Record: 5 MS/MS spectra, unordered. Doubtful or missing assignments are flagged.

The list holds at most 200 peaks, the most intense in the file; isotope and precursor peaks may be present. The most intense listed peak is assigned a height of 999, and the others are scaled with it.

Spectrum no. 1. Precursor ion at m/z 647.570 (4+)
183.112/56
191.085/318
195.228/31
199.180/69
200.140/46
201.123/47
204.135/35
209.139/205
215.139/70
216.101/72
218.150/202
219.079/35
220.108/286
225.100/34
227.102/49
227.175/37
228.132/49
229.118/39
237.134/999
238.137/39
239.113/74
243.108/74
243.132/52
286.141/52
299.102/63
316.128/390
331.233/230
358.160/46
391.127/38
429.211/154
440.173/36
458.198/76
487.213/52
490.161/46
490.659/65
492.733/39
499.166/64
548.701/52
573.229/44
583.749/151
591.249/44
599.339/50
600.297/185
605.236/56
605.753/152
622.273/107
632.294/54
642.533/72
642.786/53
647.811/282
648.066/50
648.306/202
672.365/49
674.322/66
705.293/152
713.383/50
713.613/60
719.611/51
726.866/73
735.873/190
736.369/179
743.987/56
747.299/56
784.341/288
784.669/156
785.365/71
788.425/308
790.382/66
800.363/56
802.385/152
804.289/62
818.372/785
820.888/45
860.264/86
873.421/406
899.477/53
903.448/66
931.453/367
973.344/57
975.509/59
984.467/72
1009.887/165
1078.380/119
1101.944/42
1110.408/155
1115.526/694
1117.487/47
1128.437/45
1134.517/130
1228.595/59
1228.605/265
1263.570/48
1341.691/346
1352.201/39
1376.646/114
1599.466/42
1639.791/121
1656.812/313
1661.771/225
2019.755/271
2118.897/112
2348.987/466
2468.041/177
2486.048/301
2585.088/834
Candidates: {"SMGGKEDLIWELLNQAQEH(cam)FGK": "55%", "SMGGKEDLIWELLNQAQE(cam)HFGK": "20%", "none of these": "25%"}
Ions assigned, taking the likeliest candidate: [(191.09, "a2+"), (204.14, "y2+"), (219.08, "b2+"), (358.16, "internal EDL"), (429.21, "internal IWE"), (492.73, "y8-NH3++"), (573.23, "b6-NH3+"), (674.32, "y5+"), (705.29, "b7+"), (726.87, "y12-H2O++"), (735.87, "y12++"), (736.37, "y12++ isotope"), (785.37, "y6-NH3+"), (800.36, "b8-H2O+"), (802.39, "y6+"), (818.37, "b8+"), (873.42, "y7+"), (931.45, "b9+"), (984.47, "y8-NH3+"), (1115.53, "y9+"), (1228.61, "y10+"), (1341.69, "y11+"), (1639.79, "y13-NH3+"), (1656.81, "y13+")]

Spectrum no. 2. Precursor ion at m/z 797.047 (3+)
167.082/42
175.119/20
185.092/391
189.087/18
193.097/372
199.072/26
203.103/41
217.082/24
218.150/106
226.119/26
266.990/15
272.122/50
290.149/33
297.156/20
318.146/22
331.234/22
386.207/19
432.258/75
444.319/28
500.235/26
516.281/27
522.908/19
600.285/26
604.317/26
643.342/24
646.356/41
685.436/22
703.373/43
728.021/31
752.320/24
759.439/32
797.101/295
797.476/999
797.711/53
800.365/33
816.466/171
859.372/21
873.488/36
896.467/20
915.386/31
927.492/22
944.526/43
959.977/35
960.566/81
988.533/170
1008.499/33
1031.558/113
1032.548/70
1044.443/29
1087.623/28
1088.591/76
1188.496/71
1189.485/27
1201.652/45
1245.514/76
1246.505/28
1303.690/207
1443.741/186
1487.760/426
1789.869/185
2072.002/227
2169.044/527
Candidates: {"(cam)-YPGPQAEGDSEGLSQGLVDREK": "80%", "none of these": "20%"}
Ions assigned: [(189.09, "internal SE-CO"), (193.10, "a1+"), (199.07, "internal SE-H2O"), (217.08, "internal SE"), (226.12, "internal PQ"), (290.15, "a2+"), (297.16, "internal PQA"), (318.15, "b2+"), (386.21, "internal GLSQ"), (432.26, "y3+"), (516.28, "y9++"), (600.29, "b5+"), (646.36, "y5+"), (759.44, "y6+"), (800.37, "b7+"), (816.47, "y7+"), (927.49, "y8-NH3+"), (944.53, "y8+"), (1031.56, "y9+"), (1188.50, "b11+"), (1201.65, "y11+"), (1245.51, "b12+"), (1789.87, "y17+"), (2072.00, "y20+"), (2169.04, "y21+")]

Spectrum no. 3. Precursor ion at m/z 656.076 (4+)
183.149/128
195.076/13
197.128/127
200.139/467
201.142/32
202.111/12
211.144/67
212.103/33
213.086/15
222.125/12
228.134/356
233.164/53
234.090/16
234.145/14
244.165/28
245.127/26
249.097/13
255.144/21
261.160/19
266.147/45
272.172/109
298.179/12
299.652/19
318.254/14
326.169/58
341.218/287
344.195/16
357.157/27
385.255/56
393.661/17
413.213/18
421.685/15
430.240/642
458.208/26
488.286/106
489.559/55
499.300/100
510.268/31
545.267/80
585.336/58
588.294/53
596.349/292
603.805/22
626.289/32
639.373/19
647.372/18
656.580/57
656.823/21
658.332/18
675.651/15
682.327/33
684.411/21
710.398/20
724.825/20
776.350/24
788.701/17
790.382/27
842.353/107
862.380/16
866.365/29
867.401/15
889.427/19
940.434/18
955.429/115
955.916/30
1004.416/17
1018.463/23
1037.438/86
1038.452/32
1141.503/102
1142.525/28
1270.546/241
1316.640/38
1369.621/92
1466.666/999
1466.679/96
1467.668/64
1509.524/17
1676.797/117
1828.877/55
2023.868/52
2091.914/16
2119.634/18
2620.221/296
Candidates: {"(cam)-GLLFPVC(cam)TPLPVEGELC(cam)HDPASR": "75%", "none of these": "25%"}
Ions assigned: [(183.15, "internal PL-CO"), (197.13, "internal PV"), (200.14, "a2+"), (201.14, "a2+ isotope"), (211.14, "internal PL"), (213.09, "internal DP"), (228.13, "b2+"), (233.16, "internal LF-CO"), (245.13, "y2-NH3+"), (261.16, "internal LF"), (326.17, "internal PVE"), (341.22, "b3+"), (344.20, "internal FPV"), (357.16, "internal PVC(cam)"), (413.21, "y4-NH3+"), (421.69, "y7++"), (430.24, "y4+"), (458.21, "internal PVC(cam)T"), (488.29, "b4+"), (489.56, "y13+++"), (545.27, "y5+"), (585.34, "b5+"), (682.33, "y6+"), (684.41, "b6+"), (724.83, "y13-H2O++"), (790.38, "y14++"), (842.35, "y7+"), (889.43, "y16++"), (955.43, "y8+"), (1141.50, "y10+"), (1270.55, "y11+"), (1369.62, "y12+"), (1466.67, "y13+"), (1467.67, "y13+ isotope"), (1676.80, "y15+")]

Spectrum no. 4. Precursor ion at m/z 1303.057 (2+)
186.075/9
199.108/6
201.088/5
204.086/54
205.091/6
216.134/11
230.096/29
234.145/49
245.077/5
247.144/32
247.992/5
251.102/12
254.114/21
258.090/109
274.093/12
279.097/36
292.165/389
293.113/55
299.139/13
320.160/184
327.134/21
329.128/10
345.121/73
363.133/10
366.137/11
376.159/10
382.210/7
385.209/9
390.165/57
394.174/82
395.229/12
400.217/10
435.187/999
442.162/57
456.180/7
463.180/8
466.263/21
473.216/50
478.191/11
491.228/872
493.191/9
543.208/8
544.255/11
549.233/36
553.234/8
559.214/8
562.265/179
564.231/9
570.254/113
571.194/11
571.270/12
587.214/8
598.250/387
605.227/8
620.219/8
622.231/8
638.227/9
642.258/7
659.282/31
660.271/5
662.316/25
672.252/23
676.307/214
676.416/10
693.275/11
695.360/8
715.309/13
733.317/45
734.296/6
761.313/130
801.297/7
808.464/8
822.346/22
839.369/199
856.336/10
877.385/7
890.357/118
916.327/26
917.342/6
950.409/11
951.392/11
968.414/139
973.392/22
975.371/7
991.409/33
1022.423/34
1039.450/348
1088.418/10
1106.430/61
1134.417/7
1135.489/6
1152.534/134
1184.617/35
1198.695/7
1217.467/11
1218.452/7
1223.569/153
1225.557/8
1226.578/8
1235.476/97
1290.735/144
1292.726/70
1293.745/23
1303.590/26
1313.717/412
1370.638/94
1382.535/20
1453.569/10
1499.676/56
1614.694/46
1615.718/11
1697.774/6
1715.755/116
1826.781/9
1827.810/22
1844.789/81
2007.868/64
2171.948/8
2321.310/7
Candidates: {"(cam)-VYDYYETDEFAIAEYNAPC(cam)SK": "75%", "none of these": "25%"}
Ions assigned: [(201.09, "internal AE"), (216.13, "y2-H2O+"), (230.10, "internal PC(cam)-CO"), (234.15, "y2+"), (245.08, "internal DE"), (251.10, "internal YD-CO"), (258.09, "internal PC(cam)"), (279.10, "internal YD"), (292.17, "a2+"), (293.11, "internal YE"), (299.14, "internal YY-CO"), (320.16, "b2+"), (327.13, "internal YY"), (329.13, "internal APC(cam)"), (345.12, "internal PC(cam)S"), (385.21, "internal AIAE"), (394.17, "y3+"), (435.19, "b3+"), (442.16, "internal YDY"), (463.18, "internal DEFA"), (473.22, "y4-H2O+"), (478.19, "internal AEYN"), (491.23, "y4+"), (493.19, "internal TDEF"), (544.26, "y5-H2O+"), (562.27, "y5+"), (570.25, "a4+"), (598.25, "b4+"), (605.23, "internal YDYY"), (659.28, "y6-NH3+"), (676.31, "y6+"), (733.32, "a5+"), (761.31, "b5+"), (822.35, "y7-NH3+"), (839.37, "y7+"), (890.36, "b6+"), (950.41, "y8-H2O+"), (951.39, "y8-NH3+"), (968.41, "y8+"), (973.39, "b7-H2O+"), (991.41, "b7+"), (1022.42, "y9-NH3+"), (1039.45, "y9+"), (1088.42, "b8-H2O+"), (1106.43, "b8+"), (1152.53, "y10+"), (1217.47, "b9-H2O+"), (1223.57, "y11+"), (1235.48, "b9+"), (1370.64, "y12+"), (1382.54, "b10+"), (1453.57, "b11+"), (1499.68, "y13+"), (1614.69, "y14+"), (1715.76, "y15+"), (1826.78, "y16-H2O+"), (1844.79, "y16+"), (2007.87, "y17+")]

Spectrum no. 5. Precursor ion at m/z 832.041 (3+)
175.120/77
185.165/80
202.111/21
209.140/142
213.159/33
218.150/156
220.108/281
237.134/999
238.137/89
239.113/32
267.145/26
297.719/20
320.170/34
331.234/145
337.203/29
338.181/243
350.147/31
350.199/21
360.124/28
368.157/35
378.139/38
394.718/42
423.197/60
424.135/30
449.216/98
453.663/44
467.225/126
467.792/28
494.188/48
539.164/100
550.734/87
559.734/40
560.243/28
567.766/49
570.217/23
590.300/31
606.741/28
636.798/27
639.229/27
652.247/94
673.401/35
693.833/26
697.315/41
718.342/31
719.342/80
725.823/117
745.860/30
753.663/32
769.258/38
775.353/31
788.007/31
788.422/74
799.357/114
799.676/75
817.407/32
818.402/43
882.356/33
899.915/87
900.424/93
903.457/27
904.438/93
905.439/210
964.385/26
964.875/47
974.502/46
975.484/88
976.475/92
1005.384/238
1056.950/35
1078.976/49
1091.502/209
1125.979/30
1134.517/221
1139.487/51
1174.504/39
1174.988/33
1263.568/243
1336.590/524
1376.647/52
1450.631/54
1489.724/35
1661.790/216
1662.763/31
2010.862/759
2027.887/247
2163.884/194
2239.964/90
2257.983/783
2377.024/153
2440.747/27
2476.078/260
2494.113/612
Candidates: no confident match

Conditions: Sample organism: Homo sapiens. Peptides were generated by digestion with trypsin. Spectra were acquired on Q Exactive. Fragments with a clear isotope pattern were recalculated as singly charged ions.